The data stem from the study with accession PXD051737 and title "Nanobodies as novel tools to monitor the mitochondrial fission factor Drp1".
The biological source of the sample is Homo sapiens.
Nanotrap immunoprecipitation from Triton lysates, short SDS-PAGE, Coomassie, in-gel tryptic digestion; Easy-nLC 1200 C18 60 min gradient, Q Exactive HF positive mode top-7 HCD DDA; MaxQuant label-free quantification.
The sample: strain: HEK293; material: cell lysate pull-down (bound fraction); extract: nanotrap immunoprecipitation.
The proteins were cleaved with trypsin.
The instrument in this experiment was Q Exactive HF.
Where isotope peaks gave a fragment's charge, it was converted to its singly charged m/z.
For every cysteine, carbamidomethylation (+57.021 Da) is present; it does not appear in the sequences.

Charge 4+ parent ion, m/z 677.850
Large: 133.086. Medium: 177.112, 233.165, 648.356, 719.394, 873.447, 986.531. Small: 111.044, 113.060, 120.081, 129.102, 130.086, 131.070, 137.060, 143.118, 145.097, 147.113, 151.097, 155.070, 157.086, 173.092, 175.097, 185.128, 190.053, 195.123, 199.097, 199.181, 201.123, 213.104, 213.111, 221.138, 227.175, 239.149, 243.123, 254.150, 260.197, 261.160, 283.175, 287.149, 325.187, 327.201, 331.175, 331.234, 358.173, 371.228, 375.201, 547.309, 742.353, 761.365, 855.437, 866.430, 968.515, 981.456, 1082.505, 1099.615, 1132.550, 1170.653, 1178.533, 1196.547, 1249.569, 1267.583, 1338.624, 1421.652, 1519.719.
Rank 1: FISNPNSIILAVTAANTDM[Oxidation]ATSEALK (confidence 0.99)
PTMs: oxidation on M19; Molecular formula: C117H194N30O41S; Calculated mass: 2707.3738 Da; Backbone bonds with an ion: 17 of 25; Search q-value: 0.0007; Taxon: Homo sapiens; Neutral mass: 2707.371 Da; Residues whose order the peaks leave open: F1-I2, S3-I8, V12-T13, S22-E23
Identified fragments:
  120.081 imm(F)
  129.102 y1-H2O
  130.086 y1-NH3
  145.097 internal-TA-CO
  147.113 y1
  173.092 internal-TA
  185.128 internal-LA
  199.181 internal-II-CO
  201.123 internal-IS
  227.175 internal-II
  233.165 a2
  260.197 y2
  261.160 b2
  331.234 y3
  358.173 internal-TAAN
  547.309 y5
  648.356 y6
  719.394 y7
  742.353 b7-H2O
  761.365 y15-NH3²⁺
  855.437 b8-H2O
  866.430 y8
  873.447 b8
  968.515 b9-H2O
  981.456 y9
  986.531 b9
  1082.505 y10
  1099.615 b10
  1132.550 y11-CH4SO
  1170.653 b11
  1178.533 y11-H2O
  1196.547 y11
  1249.569 y12-H2O
  1267.583 y12
  1338.624 y13
  1421.652 y14-H2O